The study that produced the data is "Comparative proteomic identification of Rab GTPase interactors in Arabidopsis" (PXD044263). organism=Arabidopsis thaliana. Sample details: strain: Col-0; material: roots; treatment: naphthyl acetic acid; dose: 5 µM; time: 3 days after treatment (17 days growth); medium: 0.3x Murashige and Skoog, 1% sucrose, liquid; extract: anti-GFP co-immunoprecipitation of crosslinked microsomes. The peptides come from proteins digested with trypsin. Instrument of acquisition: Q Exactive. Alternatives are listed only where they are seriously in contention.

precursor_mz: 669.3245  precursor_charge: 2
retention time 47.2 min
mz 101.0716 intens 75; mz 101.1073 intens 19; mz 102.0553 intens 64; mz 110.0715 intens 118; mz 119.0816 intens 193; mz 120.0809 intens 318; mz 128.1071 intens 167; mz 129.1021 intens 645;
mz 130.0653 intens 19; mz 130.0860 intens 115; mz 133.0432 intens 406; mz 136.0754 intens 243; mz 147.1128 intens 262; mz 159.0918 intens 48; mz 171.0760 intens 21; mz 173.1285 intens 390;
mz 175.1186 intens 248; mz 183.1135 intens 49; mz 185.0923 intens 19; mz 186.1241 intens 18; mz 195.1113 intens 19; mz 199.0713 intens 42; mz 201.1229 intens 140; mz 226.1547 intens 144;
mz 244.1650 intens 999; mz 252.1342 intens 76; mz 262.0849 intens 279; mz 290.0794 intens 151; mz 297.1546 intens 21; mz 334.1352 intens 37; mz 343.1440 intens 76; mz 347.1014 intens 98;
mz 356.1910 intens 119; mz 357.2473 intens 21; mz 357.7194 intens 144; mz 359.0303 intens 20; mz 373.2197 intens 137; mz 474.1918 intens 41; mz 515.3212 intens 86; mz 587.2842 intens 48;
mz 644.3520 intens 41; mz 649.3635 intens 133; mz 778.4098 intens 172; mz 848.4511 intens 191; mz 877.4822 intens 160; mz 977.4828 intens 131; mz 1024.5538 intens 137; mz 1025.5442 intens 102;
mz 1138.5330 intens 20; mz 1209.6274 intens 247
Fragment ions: 101.1073 -> K immonium | 102.0553 -> E immonium | 120.0809 -> F immonium | 129.1021 -> y1-H2O+ | 130.0860 -> y1-NH3+ | 133.0432 -> C(cam) immonium | 147.1128 -> y1+ | 173.1285 -> a2+ | 183.1135 -> b2-H2O+ | 201.1229 -> b2+ | 226.1547 -> y2-H2O+ | 244.1650 -> y2+ | 343.1440 -> b3-H2O+ | 347.1014 -> internal-C[Carbamidomethyl]EG | 357.2473 -> y3+ | 515.3212 -> y5+ | 644.3520 -> y6+ | 848.4511 -> y8+ | 977.4828 -> y9+
Potential peptides:
* VTC[Carbamidomethyl]EGFEGTIPK (0.99)
Elemental formula: C58H92N14O20S; Calculated mass: 1336.6333 Da; Precursor error: +0.9 ppm